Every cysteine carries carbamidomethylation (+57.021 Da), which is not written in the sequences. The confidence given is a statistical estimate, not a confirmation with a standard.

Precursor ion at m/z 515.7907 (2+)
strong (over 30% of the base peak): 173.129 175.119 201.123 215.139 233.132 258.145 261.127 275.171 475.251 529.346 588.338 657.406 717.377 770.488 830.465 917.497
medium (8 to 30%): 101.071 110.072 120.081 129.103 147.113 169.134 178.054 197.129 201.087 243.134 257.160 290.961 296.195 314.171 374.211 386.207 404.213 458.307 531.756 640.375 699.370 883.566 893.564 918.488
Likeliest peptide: LSIELAEQK (99%)
Modified residues: none; Elemental formula: C45H79N11O16; Calculated mass: 1029.5706 Da; Explained intensity: 57%; Cleavages seen: 8 of 8; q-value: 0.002; Neutral mass: 1029.567 Da; Order taken from the database: none
Fragment annotation:
| m/z | ion |
|---|---|
| 101.07 | Imm-Q |
| 129.10 | y1-H2O |
| 147.11 | y1 |
| 173.13 | a2 |
| 201.09 | internal-AE |
| 201.12 | b2 |
| 215.14 | internal-IE-CO |
| 243.13 | internal-IE |
| 257.16 | y2-H2O |
| 258.15 | y2-NH3 |
| 275.17 | y2 |
| 296.20 | b3-H2O |
| 314.17 | internal-ELA |
| 386.21 | y3-H2O |
| 404.21 | y3 |
| 475.25 | y4 |
| 588.34 | y5 |
| 699.37 | y6-H2O |
| 717.38 | y6 |
| 830.47 | y7 |
| 917.50 | y8 |

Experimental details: Digest: trypsin. Mass spectrometer Q Exactive, fragmentation HCD.